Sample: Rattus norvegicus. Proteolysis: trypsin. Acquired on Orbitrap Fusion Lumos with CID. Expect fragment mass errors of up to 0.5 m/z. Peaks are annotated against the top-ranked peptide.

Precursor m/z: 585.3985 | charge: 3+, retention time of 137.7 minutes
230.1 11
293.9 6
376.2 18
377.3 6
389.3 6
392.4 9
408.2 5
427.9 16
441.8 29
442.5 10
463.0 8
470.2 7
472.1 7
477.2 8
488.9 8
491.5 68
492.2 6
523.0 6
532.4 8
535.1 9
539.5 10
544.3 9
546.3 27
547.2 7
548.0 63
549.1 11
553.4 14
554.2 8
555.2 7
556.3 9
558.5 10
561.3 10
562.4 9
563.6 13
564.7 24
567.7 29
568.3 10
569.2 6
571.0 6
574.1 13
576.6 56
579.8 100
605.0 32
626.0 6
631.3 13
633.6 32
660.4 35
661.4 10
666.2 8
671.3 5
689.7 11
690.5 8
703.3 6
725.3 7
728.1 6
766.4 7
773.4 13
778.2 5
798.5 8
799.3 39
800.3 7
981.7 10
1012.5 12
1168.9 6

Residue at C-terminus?
Lysine, written K.

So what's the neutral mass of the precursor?
Using (m/z − 1.00728) × 3, the mass is 1753.174 Da.

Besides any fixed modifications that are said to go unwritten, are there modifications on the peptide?
Yes, the peptide bears a TMT 6/10/11-plex tag on the N-terminus, a TMT 6/10/11-plex tag on K1 and a TMT 6/10/11-plex tag on K10.

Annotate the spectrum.
376.2 y1 | 546.3 y3 | 660.4 y4 | 773.4 y5 | 392.4 b3^2+ | 441.8 b4^2+ | 981.7 b5 | 491.5 b5^2+ | 548.0 b6^2+ | 605.0 b7^2+ | 633.6 b8^2+ | 689.7 b9^2+ | 766.4 b3-NH3 | 579.8 parent-H2O^3+ | 377.3 y1 13C | 547.2 y3 13C | 661.4 y4 13C

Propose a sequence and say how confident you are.
(+229.16)-K(+229.16)PVVVINGLK(+229.16) 99%

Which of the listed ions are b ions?
b3, b4, b5, b6, b7, b8 and b9.